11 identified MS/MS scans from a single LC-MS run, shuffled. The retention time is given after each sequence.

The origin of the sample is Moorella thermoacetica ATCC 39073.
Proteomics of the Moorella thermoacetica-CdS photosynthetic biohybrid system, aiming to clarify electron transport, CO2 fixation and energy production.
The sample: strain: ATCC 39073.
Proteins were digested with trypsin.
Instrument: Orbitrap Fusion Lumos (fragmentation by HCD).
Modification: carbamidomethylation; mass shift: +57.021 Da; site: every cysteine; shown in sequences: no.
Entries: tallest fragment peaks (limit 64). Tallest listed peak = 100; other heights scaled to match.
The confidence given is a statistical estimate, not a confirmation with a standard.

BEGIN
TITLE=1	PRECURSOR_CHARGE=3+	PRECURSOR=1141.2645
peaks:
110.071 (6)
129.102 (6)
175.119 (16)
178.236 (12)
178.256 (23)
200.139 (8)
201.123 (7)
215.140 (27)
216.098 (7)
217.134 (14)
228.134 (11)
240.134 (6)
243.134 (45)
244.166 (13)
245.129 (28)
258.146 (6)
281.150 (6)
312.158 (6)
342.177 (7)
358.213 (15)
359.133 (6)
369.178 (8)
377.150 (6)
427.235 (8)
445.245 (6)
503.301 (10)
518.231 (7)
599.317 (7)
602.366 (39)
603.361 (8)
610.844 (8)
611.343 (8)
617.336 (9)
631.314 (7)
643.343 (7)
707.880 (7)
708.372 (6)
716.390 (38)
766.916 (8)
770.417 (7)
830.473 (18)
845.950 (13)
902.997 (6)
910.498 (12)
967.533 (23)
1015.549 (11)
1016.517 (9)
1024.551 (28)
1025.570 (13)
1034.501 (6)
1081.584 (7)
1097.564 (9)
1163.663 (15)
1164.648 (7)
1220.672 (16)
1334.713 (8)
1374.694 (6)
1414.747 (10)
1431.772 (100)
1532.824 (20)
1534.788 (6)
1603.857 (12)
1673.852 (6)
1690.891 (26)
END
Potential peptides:
* IELSGMTSTNINLPFISATPNGPVHLDVNLTR, 99%
Assignments: 110.071 -> H immonium | 175.119 -> y1 | 200.139 -> int(NI-28) | 201.123 -> int(LS) | 215.140 -> a2 | 216.098 -> int(TN) | 217.134 -> int(PF-28) | 228.134 -> int(NI) | 240.134 -> int(LSG-18) | 243.134 -> b2 | 245.129 -> int(PF) | 258.146 -> int(LSG) | 342.177 -> int(NIN) | 358.213 -> int(LPF) | 377.150 -> int(SGMT) | 445.245 -> int(PFIS) | 503.301 -> y4 | 602.366 -> y5 | 610.844 -> y11^2+ | 611.343 -> y11^2+ 13C | 631.314 -> b6 | 707.880 -> y13-17^2+ | 716.390 -> y13^2+ | 766.916 -> y14^2+ | 830.473 -> y7 | 845.950 -> y16^2+ | 967.533 -> y8 | 1015.549 -> y19-18^2+ | 1024.551 -> y19^2+ | 1163.663 -> y10 | 1220.672 -> y11 | 1334.713 -> y12 | 1374.694 -> b13 | 1414.747 -> y13-17 | 1431.772 -> y13 | 1532.824 -> y14 | 1603.857 -> y15 | 1673.852 -> y16-17 | 1690.891 -> y16
Eluted at 105.0 min

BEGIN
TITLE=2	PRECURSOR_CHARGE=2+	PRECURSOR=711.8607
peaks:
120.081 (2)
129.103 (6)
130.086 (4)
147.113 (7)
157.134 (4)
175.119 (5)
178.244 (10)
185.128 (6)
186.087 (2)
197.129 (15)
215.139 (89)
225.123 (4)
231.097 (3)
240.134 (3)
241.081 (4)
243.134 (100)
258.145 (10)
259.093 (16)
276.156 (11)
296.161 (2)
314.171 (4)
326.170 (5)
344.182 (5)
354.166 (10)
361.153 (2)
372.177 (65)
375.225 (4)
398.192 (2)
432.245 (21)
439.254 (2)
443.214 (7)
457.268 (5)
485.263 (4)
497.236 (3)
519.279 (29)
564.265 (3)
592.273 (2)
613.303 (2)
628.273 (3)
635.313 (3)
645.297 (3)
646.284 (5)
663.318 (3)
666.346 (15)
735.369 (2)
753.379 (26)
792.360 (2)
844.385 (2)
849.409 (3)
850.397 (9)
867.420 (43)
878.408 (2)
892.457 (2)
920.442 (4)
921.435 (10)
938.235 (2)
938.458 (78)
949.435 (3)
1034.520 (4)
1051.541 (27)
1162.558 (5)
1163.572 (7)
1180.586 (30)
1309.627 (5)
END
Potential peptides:
* LEEIANSFSGVEK, 99%
Assignments: 120.081 -> F immonium | 129.103 -> y1-18 | 130.086 -> y1-17 | 147.113 -> y1 | 157.134 -> int(IA-28) | 185.128 -> int(IA) | 186.087 -> int(AN) | 215.139 -> a2 | 225.123 -> b2-18 | 231.097 -> int(EE-28) | 241.081 -> int(EE-18) | 243.134 -> b2 | 258.145 -> y2-18 | 259.093 -> int(EE) | 276.156 -> y2 | 296.161 -> int(EIA-18) | 314.171 -> int(EIA) | 344.182 -> a3 | 354.166 -> b3-18 | 372.177 -> b3 | 375.225 -> y3 | 432.245 -> y4 | 443.214 -> int(EEIA) | 457.268 -> a4 | 485.263 -> b4 | 519.279 -> y5 | 666.346 -> y6 | 735.369 -> y7-18 | 753.379 -> y7 | 849.409 -> y8-18 | 850.397 -> y8-17 | 867.420 -> y8 | 920.442 -> y9-18 | 921.435 -> y9-17 | 938.458 -> y9 | 1034.520 -> y10-17 | 1051.541 -> y10 | 1180.586 -> y11 | 1309.627 -> y12
Eluted at 56.7 min

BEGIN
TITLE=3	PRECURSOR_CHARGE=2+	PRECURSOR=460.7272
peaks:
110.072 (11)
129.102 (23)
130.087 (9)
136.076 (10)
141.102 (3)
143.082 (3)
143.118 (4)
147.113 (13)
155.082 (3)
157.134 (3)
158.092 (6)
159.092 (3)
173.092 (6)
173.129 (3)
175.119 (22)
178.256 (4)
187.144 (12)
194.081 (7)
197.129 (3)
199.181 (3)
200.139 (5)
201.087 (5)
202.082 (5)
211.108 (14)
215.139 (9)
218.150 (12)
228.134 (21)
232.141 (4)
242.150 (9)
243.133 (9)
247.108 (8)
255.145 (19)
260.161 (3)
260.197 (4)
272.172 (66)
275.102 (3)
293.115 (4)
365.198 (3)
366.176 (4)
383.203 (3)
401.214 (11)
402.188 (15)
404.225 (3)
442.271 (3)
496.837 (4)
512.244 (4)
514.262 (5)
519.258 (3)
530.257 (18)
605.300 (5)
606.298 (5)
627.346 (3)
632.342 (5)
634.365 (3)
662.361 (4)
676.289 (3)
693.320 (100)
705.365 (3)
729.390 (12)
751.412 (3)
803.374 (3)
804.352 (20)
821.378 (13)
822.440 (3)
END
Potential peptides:
* VQYEEPR, 99%
Assignments: 136.076 -> Y immonium | 158.092 -> y1-17 | 175.119 -> y1 | 200.139 -> a2 | 211.108 -> b2-17 | 228.134 -> b2 | 255.145 -> y2-17 | 272.172 -> y2 | 275.102 -> int(YE-18) | 293.115 -> int(YE) | 383.203 -> y3-18 | 401.214 -> y3 | 402.188 -> y6-18^2+ | 512.244 -> y4-18 | 530.257 -> y4 | 676.289 -> y5-17 | 693.320 -> y5 | 803.374 -> y6-18 | 804.352 -> y6-17 | 821.378 -> y6
Eluted at 17.1 min

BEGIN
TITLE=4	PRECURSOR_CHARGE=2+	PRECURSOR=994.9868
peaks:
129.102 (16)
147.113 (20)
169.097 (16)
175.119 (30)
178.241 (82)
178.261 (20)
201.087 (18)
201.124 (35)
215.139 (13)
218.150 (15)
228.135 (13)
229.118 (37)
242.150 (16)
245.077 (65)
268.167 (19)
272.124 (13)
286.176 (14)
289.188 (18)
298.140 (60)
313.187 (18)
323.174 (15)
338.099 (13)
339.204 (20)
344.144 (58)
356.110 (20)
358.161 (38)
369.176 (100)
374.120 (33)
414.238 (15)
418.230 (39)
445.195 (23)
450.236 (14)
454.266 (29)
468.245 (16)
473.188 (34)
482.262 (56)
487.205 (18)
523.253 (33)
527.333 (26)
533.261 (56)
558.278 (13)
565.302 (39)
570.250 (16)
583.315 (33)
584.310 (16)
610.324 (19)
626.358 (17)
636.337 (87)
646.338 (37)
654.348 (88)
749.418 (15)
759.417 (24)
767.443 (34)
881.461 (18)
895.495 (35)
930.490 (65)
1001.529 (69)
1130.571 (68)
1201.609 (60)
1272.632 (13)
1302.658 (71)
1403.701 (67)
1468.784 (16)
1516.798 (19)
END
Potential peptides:
* VEDELTTAEAGNLIDEAAK, 99%
Assignments: 129.102 -> y1-18 | 147.113 -> y1 | 201.124 -> a2 | 218.150 -> y2 | 229.118 -> b2 | 272.124 -> int(AEA) | 289.188 -> y3 | 344.144 -> b3 | 356.110 -> int(EDE-18) | 358.161 -> int(DEL) | 374.120 -> int(EDE) | 418.230 -> y4 | 445.195 -> a4 | 473.188 -> b4 | 487.205 -> int(EDEL) | 533.261 -> y5 | 646.338 -> y6 | 759.417 -> y7 | 930.490 -> y9 | 1001.529 -> y10 | 1130.571 -> y11 | 1201.609 -> y12 | 1302.658 -> y13 | 1403.701 -> y14 | 1516.798 -> y15
Eluted at 83.6 min

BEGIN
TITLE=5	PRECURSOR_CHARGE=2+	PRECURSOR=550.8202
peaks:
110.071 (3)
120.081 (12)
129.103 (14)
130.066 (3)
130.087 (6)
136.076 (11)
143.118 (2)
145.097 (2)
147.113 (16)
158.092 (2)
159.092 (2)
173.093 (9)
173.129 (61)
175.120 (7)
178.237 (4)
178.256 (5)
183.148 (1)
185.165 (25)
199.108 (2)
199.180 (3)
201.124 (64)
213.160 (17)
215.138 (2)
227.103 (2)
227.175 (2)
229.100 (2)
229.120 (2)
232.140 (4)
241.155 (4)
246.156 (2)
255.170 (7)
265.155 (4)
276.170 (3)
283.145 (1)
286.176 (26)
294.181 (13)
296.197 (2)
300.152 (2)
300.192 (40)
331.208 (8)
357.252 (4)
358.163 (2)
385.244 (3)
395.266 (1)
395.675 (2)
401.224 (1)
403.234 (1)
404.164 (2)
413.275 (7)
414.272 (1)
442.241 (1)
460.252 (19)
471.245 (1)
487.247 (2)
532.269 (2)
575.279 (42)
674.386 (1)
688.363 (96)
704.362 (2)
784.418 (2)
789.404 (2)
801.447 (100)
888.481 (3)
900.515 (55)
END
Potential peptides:
* SLVILDEVGR, 99%
Assignments: 158.092 -> y1-17 | 173.129 -> a2 | 175.120 -> y1 | 185.165 -> int(LV-28) | 199.180 -> int(IL-28) | 201.124 -> b2 | 213.160 -> int(LV) | 227.175 -> int(IL) | 229.120 -> int(LD) | 232.140 -> y2 | 300.192 -> b3 | 331.208 -> y3 | 358.163 -> int(LDE) | 395.266 -> b4-18 | 401.224 -> y7^2+ | 413.275 -> b4 | 442.241 -> y4-18 | 460.252 -> y4 | 471.245 -> int(ILDE) | 575.279 -> y5 | 688.363 -> y6 | 784.418 -> y7-17 | 801.447 -> y7 | 900.515 -> y8
Eluted at 71.6 min

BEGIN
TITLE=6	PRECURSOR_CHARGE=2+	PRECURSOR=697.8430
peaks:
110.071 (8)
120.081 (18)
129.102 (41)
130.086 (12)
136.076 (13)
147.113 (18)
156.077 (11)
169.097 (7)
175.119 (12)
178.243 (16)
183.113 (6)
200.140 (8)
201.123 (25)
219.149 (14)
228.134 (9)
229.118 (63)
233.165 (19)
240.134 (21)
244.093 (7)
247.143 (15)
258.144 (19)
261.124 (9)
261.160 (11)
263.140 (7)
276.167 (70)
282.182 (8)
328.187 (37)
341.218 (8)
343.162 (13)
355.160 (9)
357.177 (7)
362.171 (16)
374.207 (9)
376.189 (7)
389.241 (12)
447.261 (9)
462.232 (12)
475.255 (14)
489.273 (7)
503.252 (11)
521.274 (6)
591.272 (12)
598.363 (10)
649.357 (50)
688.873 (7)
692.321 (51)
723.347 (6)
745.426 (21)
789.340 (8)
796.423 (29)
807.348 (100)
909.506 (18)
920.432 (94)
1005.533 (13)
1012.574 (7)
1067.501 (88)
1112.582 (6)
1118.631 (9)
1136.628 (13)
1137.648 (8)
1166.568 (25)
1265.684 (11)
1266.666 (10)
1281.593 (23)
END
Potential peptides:
* IDVFLDTEADTR, 99%
Assignments: 120.081 -> F immonium | 175.119 -> y1 | 201.123 -> a2 | 219.149 -> int(VF-28) | 229.118 -> b2 | 233.165 -> int(FL-28) | 247.143 -> int(VF) | 261.160 -> int(FL) | 276.167 -> y2 | 328.187 -> b3 | 362.171 -> int(DVF) | 376.189 -> int(FLD) | 447.261 -> a4 | 462.232 -> y4 | 475.255 -> b4 | 591.272 -> y5 | 692.321 -> y6 | 789.340 -> y7-18 | 807.348 -> y7 | 920.432 -> y8 | 1067.501 -> y9 | 1166.568 -> y10 | 1281.593 -> y11
Another precursor seems to contribute: KENLLFPYLEK (2+, m/z 697.39): 147.113 -> y1 | 258.144 -> b2 | 389.241 -> y3 | 649.357 -> y5 | 745.426 -> b6 | 796.423 -> y6 | 909.506 -> y7 | 1005.533 -> b8 | 1118.631 -> b9 | 1136.628 -> y9 | 1265.684 -> y10
Eluted at 71.9 min

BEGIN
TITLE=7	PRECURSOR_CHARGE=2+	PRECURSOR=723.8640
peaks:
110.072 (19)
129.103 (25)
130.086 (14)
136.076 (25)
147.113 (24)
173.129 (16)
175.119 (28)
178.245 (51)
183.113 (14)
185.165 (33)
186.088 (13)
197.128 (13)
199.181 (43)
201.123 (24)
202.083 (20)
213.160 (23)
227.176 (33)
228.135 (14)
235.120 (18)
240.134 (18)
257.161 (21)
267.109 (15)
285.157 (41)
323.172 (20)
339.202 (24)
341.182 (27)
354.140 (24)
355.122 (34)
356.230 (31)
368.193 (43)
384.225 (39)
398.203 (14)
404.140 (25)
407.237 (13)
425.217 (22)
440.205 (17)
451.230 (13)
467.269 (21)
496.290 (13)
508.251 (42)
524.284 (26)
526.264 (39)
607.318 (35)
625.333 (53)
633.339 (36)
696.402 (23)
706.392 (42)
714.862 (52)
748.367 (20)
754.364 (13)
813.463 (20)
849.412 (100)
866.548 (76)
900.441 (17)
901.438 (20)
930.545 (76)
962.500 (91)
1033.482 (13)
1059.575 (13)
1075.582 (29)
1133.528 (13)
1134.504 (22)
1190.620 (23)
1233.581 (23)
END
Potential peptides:
* QGADIITDVEMVR, 99%
Assignments: 175.119 -> y1 | 186.088 -> b2 | 257.161 -> y2-17 | 354.140 -> b4-18 | 355.122 -> b4-17 | 633.339 -> y5 | 714.862 -> precursor-18^2+ | 748.367 -> y6 | 849.412 -> y7 | 962.500 -> y8 | 1075.582 -> y9 | 1190.620 -> y10
Eluted at 81.3 min

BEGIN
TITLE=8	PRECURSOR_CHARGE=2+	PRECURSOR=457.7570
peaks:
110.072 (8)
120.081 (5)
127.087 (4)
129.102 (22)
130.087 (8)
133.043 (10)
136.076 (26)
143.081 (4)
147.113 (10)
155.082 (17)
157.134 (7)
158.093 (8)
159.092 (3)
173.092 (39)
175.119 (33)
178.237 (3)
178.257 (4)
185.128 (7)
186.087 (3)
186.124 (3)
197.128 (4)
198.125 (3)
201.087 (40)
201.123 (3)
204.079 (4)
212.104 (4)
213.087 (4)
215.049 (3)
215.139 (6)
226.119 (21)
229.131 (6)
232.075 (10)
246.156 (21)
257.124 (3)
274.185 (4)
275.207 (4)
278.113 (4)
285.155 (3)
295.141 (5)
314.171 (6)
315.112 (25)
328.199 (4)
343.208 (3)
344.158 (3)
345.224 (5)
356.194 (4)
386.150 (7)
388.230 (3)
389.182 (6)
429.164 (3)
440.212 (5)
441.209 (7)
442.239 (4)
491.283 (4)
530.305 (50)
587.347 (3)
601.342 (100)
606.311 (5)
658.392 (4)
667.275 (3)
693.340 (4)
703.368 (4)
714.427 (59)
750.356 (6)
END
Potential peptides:
* AEIAANVAR, 99%
Assignments: 143.081 -> int(AA) | 157.134 -> int(IA-28) | 158.093 -> y1-17 | 173.092 -> a2 | 175.119 -> y1 | 185.128 -> int(IA) | 186.087 -> int(AN) | 201.087 -> b2 | 229.131 -> y2-17 | 246.156 -> y2 | 257.124 -> int(AAN) | 285.155 -> int(ANV) | 314.171 -> b3 | 328.199 -> y3-17 | 345.224 -> y3 | 356.194 -> int(AANV) | 442.239 -> y4-17 | 530.305 -> y5 | 601.342 -> y6 | 714.427 -> y7
Eluted at 17.9 min

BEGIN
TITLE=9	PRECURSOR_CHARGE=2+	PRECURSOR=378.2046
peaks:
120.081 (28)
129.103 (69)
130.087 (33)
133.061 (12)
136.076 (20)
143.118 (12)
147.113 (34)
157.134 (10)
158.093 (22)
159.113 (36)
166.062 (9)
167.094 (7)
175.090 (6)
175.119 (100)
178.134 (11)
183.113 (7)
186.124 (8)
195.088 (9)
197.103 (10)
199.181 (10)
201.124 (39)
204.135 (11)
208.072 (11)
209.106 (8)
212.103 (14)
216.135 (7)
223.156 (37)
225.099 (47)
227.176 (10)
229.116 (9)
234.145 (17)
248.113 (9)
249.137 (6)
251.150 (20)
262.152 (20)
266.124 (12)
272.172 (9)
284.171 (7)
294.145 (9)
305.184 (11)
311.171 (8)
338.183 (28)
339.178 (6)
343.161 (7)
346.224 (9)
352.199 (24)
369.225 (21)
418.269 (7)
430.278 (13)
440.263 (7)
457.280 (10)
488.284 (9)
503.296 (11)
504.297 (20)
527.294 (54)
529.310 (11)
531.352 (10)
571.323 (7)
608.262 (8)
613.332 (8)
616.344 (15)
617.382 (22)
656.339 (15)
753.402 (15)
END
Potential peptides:
* VESAPPR, 99%
Assignments: 158.093 -> y1-17 | 175.119 -> y1 | 201.124 -> a2 | 229.116 -> b2 | 272.172 -> y2 | 352.199 -> y3-17 | 369.225 -> y3 | 440.263 -> y4 | 527.294 -> y5 | 656.339 -> y6
Another precursor seems to contribute: SHLLASK (2+, m/z 378.22): 147.113 -> y1 | 225.099 -> b2 | 234.145 -> y2 | 305.184 -> y3 | 338.183 -> b3 | 418.269 -> y4 | 531.352 -> y5
Eluted at 10.7 min

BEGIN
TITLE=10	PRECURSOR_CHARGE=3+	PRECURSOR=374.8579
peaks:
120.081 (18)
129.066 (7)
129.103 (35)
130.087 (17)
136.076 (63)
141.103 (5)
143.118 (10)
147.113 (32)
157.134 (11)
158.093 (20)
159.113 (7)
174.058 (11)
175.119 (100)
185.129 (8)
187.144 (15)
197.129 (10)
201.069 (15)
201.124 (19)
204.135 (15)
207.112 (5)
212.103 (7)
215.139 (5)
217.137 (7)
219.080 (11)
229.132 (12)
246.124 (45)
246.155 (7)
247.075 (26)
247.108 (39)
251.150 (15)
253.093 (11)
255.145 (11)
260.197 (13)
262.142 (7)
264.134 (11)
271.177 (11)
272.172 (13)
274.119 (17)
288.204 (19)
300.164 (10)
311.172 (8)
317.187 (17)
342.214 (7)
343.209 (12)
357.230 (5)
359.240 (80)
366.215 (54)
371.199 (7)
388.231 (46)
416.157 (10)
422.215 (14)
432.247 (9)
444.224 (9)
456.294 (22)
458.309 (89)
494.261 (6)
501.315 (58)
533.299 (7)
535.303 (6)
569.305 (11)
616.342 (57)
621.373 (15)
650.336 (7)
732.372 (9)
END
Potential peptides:
* VGAYYHDIGK, 99%
Assignments: 129.103 -> a2 | 130.087 -> y1-17 | 136.076 -> Y immonium | 147.113 -> y1 | 159.113 -> y3^2+ | 204.135 -> y2 | 432.247 -> y4 | 569.305 -> y5 | 732.372 -> y6
Another precursor seems to contribute: LHGNIELAPR (3+, m/z 373.88): 175.119 -> y1 | 251.150 -> b2 | 272.172 -> y2 | 343.209 -> y3 | 422.215 -> b4 | 456.294 -> y4 | 535.303 -> b5
Eluted at 22.9 min

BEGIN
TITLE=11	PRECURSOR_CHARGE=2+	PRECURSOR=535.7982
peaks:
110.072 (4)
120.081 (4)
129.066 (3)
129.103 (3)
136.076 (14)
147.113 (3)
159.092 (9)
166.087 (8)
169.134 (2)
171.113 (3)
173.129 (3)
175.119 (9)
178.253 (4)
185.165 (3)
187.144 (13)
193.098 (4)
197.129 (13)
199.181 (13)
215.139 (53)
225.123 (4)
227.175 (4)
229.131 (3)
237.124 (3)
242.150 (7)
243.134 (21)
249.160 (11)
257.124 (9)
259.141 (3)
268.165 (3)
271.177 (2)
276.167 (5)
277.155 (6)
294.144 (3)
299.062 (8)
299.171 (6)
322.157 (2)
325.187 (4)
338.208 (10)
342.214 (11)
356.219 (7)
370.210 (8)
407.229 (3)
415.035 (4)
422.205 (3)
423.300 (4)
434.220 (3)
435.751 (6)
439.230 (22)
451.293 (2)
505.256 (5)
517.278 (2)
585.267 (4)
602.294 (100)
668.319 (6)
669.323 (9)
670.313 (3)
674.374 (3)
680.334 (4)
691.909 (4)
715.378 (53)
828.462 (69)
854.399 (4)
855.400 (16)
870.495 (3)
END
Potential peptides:
* EILIYYTR, 99%
Assignments: 136.076 -> Y immonium | 175.119 -> y1 | 199.181 -> int(IL-28) | 215.139 -> a2 | 225.123 -> b2-18 | 227.175 -> int(IL) | 243.134 -> b2 | 249.160 -> int(IY-28) | 259.141 -> y2-17 | 276.167 -> y2 | 277.155 -> int(IY) | 338.208 -> b3-18 | 356.219 -> b3 | 422.205 -> y3-17 | 439.230 -> y3 | 451.293 -> b4-18 | 585.267 -> y4-17 | 602.294 -> y4 | 715.378 -> y5 | 828.462 -> y6
Another precursor seems to contribute: TLWYAGMAR (2+, m/z 534.77): 434.220 -> y4 | 505.256 -> y5 | 668.319 -> y6 | 854.399 -> y7
Eluted at 61.5 min